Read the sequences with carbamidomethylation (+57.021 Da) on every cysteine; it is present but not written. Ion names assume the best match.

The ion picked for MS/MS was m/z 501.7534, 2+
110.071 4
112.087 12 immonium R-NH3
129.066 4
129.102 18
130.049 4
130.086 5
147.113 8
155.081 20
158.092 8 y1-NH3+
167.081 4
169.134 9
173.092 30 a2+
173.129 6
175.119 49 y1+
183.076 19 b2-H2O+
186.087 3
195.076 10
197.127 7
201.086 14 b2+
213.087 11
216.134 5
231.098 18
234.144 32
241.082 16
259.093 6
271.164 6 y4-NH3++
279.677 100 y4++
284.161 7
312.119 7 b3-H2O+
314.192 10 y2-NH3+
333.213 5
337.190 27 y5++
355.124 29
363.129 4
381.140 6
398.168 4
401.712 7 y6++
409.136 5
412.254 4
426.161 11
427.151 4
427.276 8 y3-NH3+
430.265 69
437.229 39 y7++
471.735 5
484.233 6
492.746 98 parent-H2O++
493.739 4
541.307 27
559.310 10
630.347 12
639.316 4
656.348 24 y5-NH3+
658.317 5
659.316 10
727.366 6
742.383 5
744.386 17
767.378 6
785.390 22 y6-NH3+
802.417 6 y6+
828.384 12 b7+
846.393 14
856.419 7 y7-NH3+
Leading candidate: EAEDNLRR (near certain)
PTMs: none
Formula: C39H67N15O16
Explained intensity: 52%
Bonds covered: 5 of 7
Source protein: Asparagine--tRNA ligase, cytoplasmic (Nars1, Q8BP47)
Position in protein: 95-102
Order not fixed by the main ion series: N5-R7
Likely co-fragmented peptide: EENAEPVSK, charge 2, m/z 501.74; its peaks: y1+ 147.113, y2+ 234.144, b2+ 259.093, y3+ 333.213, y4+ 430.265, y5+ 559.310, y6+ 630.347, y7+ 744.386

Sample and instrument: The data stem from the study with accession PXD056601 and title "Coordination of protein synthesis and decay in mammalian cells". Species sampled: Mus musculus. Proteins were subjected to digestion with trypsin. The instrument was Orbitrap Exploris 480, and the fragmentation method was HCD.